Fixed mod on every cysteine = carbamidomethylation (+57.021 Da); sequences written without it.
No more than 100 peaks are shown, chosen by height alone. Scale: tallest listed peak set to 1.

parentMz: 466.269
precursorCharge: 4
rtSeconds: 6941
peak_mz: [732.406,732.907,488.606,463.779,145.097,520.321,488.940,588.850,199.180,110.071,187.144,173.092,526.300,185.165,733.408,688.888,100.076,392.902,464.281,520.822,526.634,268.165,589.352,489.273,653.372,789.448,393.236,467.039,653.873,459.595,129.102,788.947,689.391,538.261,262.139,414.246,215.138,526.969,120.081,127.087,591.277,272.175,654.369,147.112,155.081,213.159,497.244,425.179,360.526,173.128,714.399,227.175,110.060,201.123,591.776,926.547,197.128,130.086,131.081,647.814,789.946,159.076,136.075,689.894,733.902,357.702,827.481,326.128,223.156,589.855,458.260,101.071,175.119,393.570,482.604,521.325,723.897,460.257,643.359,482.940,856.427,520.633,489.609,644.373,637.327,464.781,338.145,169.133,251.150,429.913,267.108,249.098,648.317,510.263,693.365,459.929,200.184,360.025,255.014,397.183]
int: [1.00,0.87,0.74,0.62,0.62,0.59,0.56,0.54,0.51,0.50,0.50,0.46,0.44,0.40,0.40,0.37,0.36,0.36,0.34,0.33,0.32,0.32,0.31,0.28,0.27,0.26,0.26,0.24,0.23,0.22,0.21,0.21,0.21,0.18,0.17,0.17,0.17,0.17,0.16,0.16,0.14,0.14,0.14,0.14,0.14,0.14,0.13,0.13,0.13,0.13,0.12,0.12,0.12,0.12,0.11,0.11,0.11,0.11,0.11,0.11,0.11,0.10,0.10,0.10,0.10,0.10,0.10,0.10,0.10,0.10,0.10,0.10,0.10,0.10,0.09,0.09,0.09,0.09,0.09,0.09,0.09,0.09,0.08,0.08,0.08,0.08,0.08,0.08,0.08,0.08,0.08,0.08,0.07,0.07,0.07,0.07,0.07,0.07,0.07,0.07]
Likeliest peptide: ATLLSAEHIVIATGGRPR, probability 0.99
PTMs: none
Chemical formula: C81H140N26O24
Monoisotopic mass: 1861.0534 Da
Matched intensity: 79%
Bonds covered: 12 of 17
Taxon: Mus musculus
Measured neutral mass: 1861.047 Da
Order taken from the database: A1-T2, T13-P17
Matched peaks: 175.119 -> y1, 643.359 -> y6, 714.399 -> y7, 357.702 -> y7^2, 827.481 -> y8, 414.246 -> y8^2, 926.547 -> y9, 463.779 -> y9^2, 520.321 -> y10^2, 588.850 -> y11^2, 392.902 -> y11^3, 653.372 -> y12^2, 688.888 -> y13^2, 459.595 -> y13^3, 732.406 -> y14^2, 488.606 -> y14^3, 788.947 -> y15^2, 526.300 -> y15^3, 173.092 -> b2, 723.897 -> y14-NH3^2, 155.081 -> b2-H2O, 268.165 -> b3-H2O, 145.097 -> a2, 131.081 -> SA-CO internal, 159.076 -> SA internal, 173.128 -> LS-CO internal, 185.165 -> IV-CO internal, 187.144 -> TL-CO internal, 197.128 -> TL-H2O internal, 199.180 -> LL-CO internal, 201.123 -> LS internal, 213.159 -> IV internal, 215.138 -> TL internal, 223.156 -> HI-CO internal, 227.175 -> LL internal, 249.098 -> EH-H2O internal, 251.150 -> HI internal, 267.108 -> EH internal, 338.145 -> AEH internal, 425.179 -> SAEH internal, 110.071 -> H immonium, 200.184 -> LL-CO internal 13C, 393.236 -> y11^3 13C, 393.570 -> y11^3 13C2, 459.929 -> y13^3 13C, 464.281 -> y9^2 13C, 464.781 -> y9^2 13C2, 488.940 -> y14^3 13C, 489.273 -> y14^3 13C2, 489.609 -> y14^3 13C3, 520.822 -> y10^2 13C, 521.325 -> y10^2 13C2, 526.634 -> y15^3 13C, 526.969 -> y15^3 13C2, 589.352 -> y11^2 13C, 589.855 -> y11^2 13C2, 653.873 -> y12^2 13C, 654.369 -> y12^2 13C2, 689.391 -> y13^2 13C, 689.894 -> y13^2 13C2, 732.907 -> y14^2 13C, 733.408 -> y14^2 13C2, 789.448 -> y15^2 13C, 789.946 -> y15^2 13C2

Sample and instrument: Species listed for the study: Homo sapiens and Mus musculus. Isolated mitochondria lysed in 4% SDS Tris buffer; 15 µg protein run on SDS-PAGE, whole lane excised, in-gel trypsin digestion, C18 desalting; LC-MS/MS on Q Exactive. Sample conditions: material: heart; time: adult (90 days); extract: mitochondria-enriched protein extract. Proteins were proteolysed with trypsin. The measurements were made on Q Exactive.